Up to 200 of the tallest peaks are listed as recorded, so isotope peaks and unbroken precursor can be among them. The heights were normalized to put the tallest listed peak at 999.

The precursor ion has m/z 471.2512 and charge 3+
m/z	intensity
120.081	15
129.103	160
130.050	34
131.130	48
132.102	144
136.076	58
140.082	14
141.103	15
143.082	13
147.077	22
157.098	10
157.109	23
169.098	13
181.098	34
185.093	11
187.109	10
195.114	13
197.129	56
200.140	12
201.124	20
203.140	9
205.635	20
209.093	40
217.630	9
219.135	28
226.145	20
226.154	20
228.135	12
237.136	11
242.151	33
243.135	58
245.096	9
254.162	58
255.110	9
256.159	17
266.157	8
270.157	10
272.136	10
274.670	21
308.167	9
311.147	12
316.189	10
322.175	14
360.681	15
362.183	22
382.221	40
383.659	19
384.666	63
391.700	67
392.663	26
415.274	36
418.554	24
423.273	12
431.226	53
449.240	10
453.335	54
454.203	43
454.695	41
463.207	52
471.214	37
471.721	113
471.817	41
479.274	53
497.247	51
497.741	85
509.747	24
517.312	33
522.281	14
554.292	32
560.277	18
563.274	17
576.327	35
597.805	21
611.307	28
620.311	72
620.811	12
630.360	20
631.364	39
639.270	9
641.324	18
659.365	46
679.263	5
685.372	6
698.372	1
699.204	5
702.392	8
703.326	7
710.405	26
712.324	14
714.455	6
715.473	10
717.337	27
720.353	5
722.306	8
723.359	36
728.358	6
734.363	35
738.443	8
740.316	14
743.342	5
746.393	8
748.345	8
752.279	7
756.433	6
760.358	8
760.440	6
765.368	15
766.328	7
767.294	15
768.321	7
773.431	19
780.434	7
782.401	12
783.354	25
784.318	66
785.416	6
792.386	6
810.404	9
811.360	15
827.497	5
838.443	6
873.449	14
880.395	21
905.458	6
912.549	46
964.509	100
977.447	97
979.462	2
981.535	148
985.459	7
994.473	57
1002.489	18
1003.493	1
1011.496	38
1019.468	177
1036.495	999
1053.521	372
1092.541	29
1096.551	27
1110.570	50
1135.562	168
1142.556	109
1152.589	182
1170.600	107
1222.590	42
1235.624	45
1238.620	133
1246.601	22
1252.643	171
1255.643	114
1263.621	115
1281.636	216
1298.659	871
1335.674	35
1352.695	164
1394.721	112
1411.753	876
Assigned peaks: 132.102 is y1, 205.635 is b3++, 237.136 is b2-NH3, 242.151 is y2-H2O, 243.135 is y2-NH3, 254.162 is b2, 270.157 is b4++, 391.700 is b6++, 522.281 is b4-NH3, 630.360 is y5, 728.358 is y6-NH3, 765.368 is b6-NH3, 873.449 is y7, 985.459 is y8-NH3, 1002.489 is y8, 1003.493 is y8 isotope, 1036.495 is b8-NH3, 1053.521 is b8, 1135.562 is b9-NH3, 1152.589 is b9, 1238.620 is y10-NH3, 1255.643 is y10, 1263.621 is b10-NH3, 1411.753 is prec
Suggested sequence: RPREQDRDVQL
ID confidence: 0.99
Theoretical neutral mass: 1410.7328 Da | Explained intensity: 39% | Bonds covered: 8 of 10 | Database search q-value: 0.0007 | Protein match: tRNA 2'-phosphotransferase 1 (TRPT1, Q86TN4) | Residues: 21-31 | Measured neutral mass: 1410.732 Da | Order not fixed by the main ion series: Q5-D6, R7-D8

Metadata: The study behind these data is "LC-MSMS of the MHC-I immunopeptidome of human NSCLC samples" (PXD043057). Origin (species): Homo sapiens. Conditions of this sample: material: lung tumor tissue; clinical group: non-small cell lung carcinoma; extract: MHC class I immunoprecipitation (W6/32), eluted peptides. Undigested sample; no protease applied. Analysis was carried out on orbitrap.